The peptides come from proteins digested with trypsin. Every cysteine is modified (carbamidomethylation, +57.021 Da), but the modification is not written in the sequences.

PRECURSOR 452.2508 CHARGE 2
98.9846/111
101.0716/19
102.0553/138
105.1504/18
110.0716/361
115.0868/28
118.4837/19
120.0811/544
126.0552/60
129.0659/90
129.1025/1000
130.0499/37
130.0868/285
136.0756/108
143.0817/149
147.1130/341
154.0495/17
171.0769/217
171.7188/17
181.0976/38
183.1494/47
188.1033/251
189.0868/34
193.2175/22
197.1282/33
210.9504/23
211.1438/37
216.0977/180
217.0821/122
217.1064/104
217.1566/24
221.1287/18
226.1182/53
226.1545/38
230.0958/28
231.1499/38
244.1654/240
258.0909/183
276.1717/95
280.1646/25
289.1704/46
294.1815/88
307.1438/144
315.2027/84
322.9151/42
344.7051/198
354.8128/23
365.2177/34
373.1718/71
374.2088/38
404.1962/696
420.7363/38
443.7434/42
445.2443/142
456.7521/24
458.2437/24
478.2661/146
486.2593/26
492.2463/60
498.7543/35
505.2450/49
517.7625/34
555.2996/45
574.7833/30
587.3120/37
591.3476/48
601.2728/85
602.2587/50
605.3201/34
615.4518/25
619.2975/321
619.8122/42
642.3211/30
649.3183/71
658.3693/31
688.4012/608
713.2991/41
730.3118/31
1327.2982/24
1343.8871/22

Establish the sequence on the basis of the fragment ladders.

At charge 2+, a precursor m/z of 452.2508 gives a neutral mass of 902.487 Da.

Reading the y ions from the C-terminus, with water plus a proton (19.018) as the start:
y1 147.1130: +128.0952 = K
y2 244.1654: +97.0524 = P
y3 315.2027: +71.0373 = A
y4 478.2661: +163.0634 = Y
y5 591.3476: +113.0815 = L/I
y6 688.4012: +97.0536 = P
Subtract the last y ion from the whole peptide (MH+): 215.09 = possibly N + T, or Q + S (order not shown)

Partial sequence: {215.09}PLYAPK. Each L may be isoleucine.

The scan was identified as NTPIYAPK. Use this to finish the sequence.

Gap 215.09 -> NT (215.091)
The peptide's calculated mass is 902.486 Da.

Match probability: 99%
Fragment assignments: y1 +K at 147.1130 | y2 +P at 244.1654 | y3 +A at 315.2027 | y4 +Y at 478.2661 | y5 +I at 591.3476 | y6 +P at 688.4012 | y6++ at 344.7051 | b2 +NT at 216.0977 | y1-H2O at 129.1025 | y1-NH3 at 130.0868 | y2-H2O at 226.1545 | b6-H2O at 642.3211 | a2 at 188.1033 | int(PIY) at 374.2088 | int(PIYA) at 445.2443 | immonium Y at 136.0756